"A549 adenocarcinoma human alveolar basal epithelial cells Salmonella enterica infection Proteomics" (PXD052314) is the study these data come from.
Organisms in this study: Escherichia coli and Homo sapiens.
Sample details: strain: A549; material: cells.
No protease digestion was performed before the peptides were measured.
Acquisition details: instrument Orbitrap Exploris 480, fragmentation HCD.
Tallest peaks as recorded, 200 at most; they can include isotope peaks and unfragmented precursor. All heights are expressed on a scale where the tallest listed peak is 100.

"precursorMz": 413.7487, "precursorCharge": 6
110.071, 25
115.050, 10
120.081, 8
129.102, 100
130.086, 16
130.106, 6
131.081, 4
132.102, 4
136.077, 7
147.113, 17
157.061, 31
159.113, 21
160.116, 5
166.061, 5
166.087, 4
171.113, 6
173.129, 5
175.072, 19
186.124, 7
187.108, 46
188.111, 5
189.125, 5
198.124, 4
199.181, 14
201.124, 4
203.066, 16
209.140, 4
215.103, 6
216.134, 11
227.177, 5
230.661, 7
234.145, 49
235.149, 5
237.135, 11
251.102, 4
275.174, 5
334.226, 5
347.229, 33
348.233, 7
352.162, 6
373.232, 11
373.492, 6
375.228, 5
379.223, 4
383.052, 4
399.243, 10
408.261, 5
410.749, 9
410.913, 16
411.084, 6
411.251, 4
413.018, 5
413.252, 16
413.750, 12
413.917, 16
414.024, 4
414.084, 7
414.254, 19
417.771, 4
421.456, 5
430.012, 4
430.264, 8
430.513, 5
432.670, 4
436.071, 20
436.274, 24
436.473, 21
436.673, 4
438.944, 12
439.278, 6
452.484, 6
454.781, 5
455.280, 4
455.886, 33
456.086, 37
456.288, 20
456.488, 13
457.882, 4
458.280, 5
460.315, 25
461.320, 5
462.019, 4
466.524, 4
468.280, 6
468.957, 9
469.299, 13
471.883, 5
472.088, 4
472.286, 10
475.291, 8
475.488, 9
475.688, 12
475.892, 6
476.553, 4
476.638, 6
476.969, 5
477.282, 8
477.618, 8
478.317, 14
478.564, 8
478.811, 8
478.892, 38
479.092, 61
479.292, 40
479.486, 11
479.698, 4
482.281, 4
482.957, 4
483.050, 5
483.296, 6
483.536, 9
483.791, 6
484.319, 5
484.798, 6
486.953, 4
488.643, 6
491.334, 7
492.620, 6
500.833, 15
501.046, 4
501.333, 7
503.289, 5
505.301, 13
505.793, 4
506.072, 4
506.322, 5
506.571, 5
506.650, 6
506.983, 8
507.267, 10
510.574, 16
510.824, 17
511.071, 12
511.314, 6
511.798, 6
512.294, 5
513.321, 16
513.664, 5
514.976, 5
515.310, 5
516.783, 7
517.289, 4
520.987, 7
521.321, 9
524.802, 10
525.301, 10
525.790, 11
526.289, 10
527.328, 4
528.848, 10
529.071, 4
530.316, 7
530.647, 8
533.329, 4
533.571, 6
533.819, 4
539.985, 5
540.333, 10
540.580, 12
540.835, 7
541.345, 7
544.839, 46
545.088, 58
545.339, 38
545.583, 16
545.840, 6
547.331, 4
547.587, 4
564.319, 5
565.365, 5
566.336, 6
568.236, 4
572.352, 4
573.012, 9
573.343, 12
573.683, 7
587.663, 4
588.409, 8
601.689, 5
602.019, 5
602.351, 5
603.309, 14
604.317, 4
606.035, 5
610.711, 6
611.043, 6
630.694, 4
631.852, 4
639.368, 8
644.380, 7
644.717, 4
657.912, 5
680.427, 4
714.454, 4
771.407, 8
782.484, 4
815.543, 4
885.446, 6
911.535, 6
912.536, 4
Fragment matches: 147.113 -> y1+ +K | 234.145 -> y2+ +S | 347.229 -> y3+ +I | 460.315 -> y4+ +I | 230.661 -> y4++ | 588.409 -> y5+ +K | 815.543 -> y7+ +NI | 500.833 -> y9++ +GK | 334.226 -> y9+++ | 657.912 -> y12++ +GEK | 438.944 -> y12+++ | 714.454 -> y13++ +L | 476.638 -> y13+++ | 680.427 -> y18+++ | 399.243 -> y21^6 +DVH | 203.066 -> b2+ +SD | 568.236 -> b5+ +VHE | 525.790 -> b9++ | 630.694 -> b17+++ | 129.102 -> y1-H2O+ | 130.086 -> y1-NH3+ | 216.134 -> y2-H2O+ | 516.783 -> b9-H2O++ | 175.072 -> a2+ | 410.749 -> precursor-H2O^6 | 410.913 -> precursor-NH3^6 | 413.750 -> precursor^6 | 352.162 -> int DVH | 413.252 -> int GKNI | 110.071 -> immonium H | 130.106 -> y1-H2O+ isotope | 235.149 -> y2+ isotope | 348.233 -> y3+ isotope | 411.084 -> precursor-NH3^6 isotope | 411.251 -> precursor-NH3^6 2nd isotope | 413.917 -> precursor^6 isotope | 414.084 -> precursor^6 2nd isotope | 414.254 -> precursor^6 3rd isotope | 439.278 -> y12+++ isotope | 461.320 -> y4+ isotope | 476.969 -> y13+++ isotope | 501.333 -> y9++ isotope | 517.289 -> b9-H2O++ isotope | 526.289 -> b9++ isotope
Peptide call: SDVHEVRKVLGEKGKNIKIISK
Chance of being right: 90%
Calculated monoisotopic mass: 2476.4489 Da; Precursor error: -0.2 ppm; Intensity explained: 29%; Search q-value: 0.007; From protein: Pyruvate kinase PKM (PKM, P14618); Measured neutral mass: 2476.449 Da; Order not shown by the fragments: V3-H4, V6-V9, G11-K13, G14-K15, N16-I17